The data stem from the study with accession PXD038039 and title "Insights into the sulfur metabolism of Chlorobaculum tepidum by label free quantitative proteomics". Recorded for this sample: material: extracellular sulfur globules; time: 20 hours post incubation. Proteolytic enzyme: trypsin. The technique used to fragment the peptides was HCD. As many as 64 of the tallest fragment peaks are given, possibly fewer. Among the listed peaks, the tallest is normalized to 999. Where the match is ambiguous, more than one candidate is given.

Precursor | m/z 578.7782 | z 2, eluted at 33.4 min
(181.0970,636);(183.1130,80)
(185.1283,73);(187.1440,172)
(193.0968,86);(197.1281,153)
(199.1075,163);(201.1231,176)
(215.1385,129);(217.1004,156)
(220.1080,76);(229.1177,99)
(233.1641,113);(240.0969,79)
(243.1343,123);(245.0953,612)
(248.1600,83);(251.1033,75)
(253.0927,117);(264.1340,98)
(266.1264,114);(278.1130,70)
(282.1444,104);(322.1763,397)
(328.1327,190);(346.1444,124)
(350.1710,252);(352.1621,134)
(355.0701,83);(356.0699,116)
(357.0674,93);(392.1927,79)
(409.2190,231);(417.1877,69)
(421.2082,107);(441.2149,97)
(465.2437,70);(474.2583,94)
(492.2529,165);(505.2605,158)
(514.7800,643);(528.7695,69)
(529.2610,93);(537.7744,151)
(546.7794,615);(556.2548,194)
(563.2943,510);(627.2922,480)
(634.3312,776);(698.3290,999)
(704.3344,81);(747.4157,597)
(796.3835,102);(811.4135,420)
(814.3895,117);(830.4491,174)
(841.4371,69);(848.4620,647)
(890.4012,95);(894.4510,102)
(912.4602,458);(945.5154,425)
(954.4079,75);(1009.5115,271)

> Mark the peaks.
m/z 409.2190: y3
m/z 556.2548: y4
m/z 627.2922: y5
m/z 698.3290: y6
m/z 811.4135: y7
m/z 912.4602: y8
m/z 1009.5115: y9
m/z 505.2605: y9(2+)
m/z 245.0953: b2
m/z 346.1444: b3
m/z 392.1927: y3-NH3
m/z 492.2529: y4-CH4SO
m/z 563.2943: y5-CH4SO
m/z 634.3312: y6-CH4SO
m/z 747.4157: y7-CH4SO
m/z 848.4620: y8-CH4SO
m/z 894.4510: y8-H2O
m/z 945.5154: y9-CH4SO
m/z 181.0970: b2-CH4SO
m/z 282.1444: b3-CH4SO
m/z 328.1327: b3-H2O
m/z 441.2149: b4-H2O
m/z 217.1004: a2
m/z 546.7794: p-CH4SO(2+)

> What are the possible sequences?
* M[Oxidation]PTLAAM[Oxidation]SFR (99%)

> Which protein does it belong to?
Citrate synthase (gltA, Q8KBF3), residues 176 to 185.

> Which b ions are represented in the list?
b2 and b3.

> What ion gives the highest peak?
m/z 698.3290 = y6; the last 6 residues (AAMSFR), charge 1+.

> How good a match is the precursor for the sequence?
+0.2 ppm, based on a calculated m/z of 578.7781.